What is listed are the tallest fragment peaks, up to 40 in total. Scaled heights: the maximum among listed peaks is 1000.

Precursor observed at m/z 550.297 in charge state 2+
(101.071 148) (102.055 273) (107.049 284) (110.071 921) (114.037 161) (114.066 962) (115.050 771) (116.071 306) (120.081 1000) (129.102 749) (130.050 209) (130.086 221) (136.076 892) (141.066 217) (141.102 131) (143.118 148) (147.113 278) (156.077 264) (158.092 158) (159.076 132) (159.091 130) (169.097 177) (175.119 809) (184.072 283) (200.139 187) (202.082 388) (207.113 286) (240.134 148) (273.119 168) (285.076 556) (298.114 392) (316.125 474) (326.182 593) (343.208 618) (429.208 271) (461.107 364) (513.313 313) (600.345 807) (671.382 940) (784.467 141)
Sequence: [+43.0058]-ASNLASGIPAR
Est. probability: 0.85
Other candidates: none
Modified residues: carbamylation on the N-terminus; Molecular formula: C45H78N16O16; Calculated mass: 1098.5782 Da; Share of listed intensity explained: 47%; Cleavages seen: 8 of 10; Observed mass: 1098.579 Da; Order taken from the database: G7-I8, P9-A10
Identified fragments: 175.119 y1; 343.208 y3; 513.313 y5; 600.345 y6; 671.382 y7; 784.467 y8; 115.050 b1; 202.082 b2; 316.125 b3; 429.208 b4; 158.092 y1-NH3; 326.182 y3-NH3; 184.072 b2-H2O; 298.114 b3-H2O; 141.066 internal AS-H2O; 141.102 internal PA-CO; 159.076 internal AS; 169.097 internal PA

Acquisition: Species sampled: Rattus norvegicus. Recorded for this sample: method: nanoLC-MS/MS, data-dependent acquisition, label-free. Enzyme used for proteolysis: trypsin.